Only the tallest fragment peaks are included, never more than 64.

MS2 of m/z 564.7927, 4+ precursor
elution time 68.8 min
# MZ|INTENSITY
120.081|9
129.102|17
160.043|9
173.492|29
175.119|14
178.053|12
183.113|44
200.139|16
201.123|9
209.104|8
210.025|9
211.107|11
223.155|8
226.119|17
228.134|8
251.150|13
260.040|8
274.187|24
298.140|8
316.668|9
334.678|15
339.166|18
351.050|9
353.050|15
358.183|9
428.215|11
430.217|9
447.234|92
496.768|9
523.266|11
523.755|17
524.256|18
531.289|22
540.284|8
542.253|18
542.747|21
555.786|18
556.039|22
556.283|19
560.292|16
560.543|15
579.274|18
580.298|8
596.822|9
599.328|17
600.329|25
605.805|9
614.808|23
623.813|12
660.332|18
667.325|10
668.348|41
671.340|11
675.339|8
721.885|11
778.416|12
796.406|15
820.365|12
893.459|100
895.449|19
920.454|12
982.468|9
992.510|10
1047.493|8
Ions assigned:
| m/z | ion |
|---|---|
| 175.119 | y1 +R |
| 274.187 | y2 +V |
| 531.289 | y4 +QE |
| 668.348 | y5 +H |
| 334.678 | y5++ |
| 796.406 | y6 +Q |
| 893.459 | y7 +P |
| 447.234 | y7++ |
| 496.768 | y8++ +V |
| 540.284 | y9++ +S |
| 596.822 | y10++ +L |
| 228.134 | b2 +QV |
| 211.107 | b2-NH3 |
| 339.166 | b3-NH3 |
| 523.266 | b5-H2O |
| 1047.493 | b10-NH3 |
| 523.755 | b10-H2O++ |
| 580.298 | b11-H2O++ |
| 623.813 | b12-H2O++ |
| 200.139 | a2 |
| 560.292 | prec-H2O++++ |
| 183.113 | int(LS-H2O) |
| 201.123 | int(LS) |
| 209.104 | int(AH) |
| 226.119 | int(PQ) |
| 524.256 | b10-H2O++ iso1 |
| 560.543 | prec-H2O++++ iso1 |
Possible peptides:
- QVQNAHTGLDLSVPQHQEVR | confident, 99%
Elemental formula: C95H154N32O32 | Theoretical neutral mass: 2255.1407 Da | Explained intensity: 54% | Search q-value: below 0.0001 | Protein's organism: Mus musculus | Neutral mass: 2255.142 Da

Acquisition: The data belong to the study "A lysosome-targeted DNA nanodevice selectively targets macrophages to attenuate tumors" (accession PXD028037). The sample was prepared from Mus musculus. Proteolysis: trypsin. Fragmentation: HCD; instrument: Orbitrap Fusion Lumos.